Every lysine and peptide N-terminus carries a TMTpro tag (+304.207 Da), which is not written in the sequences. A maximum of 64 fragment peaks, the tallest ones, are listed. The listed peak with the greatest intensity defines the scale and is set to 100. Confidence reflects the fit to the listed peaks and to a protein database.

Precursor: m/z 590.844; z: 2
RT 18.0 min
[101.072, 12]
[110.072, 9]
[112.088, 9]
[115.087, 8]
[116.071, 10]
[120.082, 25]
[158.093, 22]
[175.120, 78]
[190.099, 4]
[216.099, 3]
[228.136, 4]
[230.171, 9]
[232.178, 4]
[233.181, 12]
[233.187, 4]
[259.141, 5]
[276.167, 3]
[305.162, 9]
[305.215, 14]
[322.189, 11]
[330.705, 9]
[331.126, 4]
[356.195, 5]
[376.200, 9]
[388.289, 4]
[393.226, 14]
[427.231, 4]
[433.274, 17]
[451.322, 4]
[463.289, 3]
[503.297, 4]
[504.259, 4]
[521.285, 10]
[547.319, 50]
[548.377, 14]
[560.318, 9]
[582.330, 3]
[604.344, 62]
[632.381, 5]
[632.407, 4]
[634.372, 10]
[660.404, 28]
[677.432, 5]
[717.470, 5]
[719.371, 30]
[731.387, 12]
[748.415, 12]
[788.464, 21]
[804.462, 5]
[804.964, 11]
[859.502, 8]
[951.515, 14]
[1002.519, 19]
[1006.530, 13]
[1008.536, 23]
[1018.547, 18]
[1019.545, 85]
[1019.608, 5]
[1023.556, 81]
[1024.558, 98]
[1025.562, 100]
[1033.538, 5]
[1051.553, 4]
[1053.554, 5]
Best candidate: QNLQAFR
Confidence: confident, 99%
Formula: C46[13C]7H86N14[15N]2O14
Backbone bonds with an ion: 6 of 6
Protein match: Antiviral innate immune response receptor RIG-I (Rigi, Q6Q899)
Neutral mass: 1179.673 Da
Peak assignments:
Q immonium	101.07
R-NH3 immonium	112.09
F immonium	120.08
y1-NH3	158.09
y1	175.12
y2-NH3	305.16
whole tag	305.22
y2	322.19
internal NLQ	356.20
y3-NH3	376.20
y3	393.23
internal NLQA	427.23
b1	433.27
y4-NH3	504.26
y4	521.29
b2	547.32
p-NH3++	582.33
a3	632.41
y5	634.37
b3	660.40
y6-NH3	731.39
y6	748.42
b4	788.46
b5	859.50

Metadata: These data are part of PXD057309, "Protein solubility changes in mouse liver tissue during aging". This sample is of Mus musculus origin. Conditions of this sample: run type: fraction series; material: liver; fraction: 40. The enzyme used for digestion was trypsin. For these measurements the instrument was Orbitrap Exploris 480 and fragmentation was done by HCD.